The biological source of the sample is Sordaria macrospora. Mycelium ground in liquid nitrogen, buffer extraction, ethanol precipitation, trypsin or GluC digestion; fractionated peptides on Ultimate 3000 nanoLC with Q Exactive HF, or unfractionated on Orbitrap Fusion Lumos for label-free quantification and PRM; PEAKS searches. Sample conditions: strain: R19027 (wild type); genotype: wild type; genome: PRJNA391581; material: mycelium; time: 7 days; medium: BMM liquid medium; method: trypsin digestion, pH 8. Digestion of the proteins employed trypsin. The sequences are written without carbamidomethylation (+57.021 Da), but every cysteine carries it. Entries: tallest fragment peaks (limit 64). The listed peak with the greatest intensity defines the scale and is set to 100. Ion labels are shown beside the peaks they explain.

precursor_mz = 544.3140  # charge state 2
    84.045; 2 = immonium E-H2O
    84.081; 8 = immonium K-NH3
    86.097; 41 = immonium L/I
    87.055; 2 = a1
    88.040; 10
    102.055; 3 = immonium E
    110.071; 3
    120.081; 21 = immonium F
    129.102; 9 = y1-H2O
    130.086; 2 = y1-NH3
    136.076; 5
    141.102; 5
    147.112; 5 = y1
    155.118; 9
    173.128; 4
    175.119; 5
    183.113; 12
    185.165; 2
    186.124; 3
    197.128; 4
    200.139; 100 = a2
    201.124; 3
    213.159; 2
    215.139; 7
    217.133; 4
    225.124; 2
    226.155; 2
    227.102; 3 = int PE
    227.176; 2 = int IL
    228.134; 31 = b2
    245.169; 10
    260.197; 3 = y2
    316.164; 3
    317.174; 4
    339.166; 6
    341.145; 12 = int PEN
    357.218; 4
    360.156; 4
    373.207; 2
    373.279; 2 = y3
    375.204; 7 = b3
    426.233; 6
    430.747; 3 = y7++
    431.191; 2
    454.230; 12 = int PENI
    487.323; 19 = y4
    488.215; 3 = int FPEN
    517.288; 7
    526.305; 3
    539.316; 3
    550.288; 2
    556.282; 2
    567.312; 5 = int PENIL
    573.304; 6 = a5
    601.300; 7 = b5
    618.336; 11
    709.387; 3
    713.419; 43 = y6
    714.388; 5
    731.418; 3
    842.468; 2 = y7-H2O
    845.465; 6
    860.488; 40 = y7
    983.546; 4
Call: NIFPENILK 99%
Modified residues: none
Molecular formula: C51H82N12O14
Monoisotopic mass: 1086.6073 Da
Matched intensity: 69%
Backbone bonds with an ion: 6 of 8
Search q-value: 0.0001
Source protein: alkaline phosphatase (SMACR_04061, A0A8S8ZWZ2)
Residues: 394-402
Species: Sordaria macrospora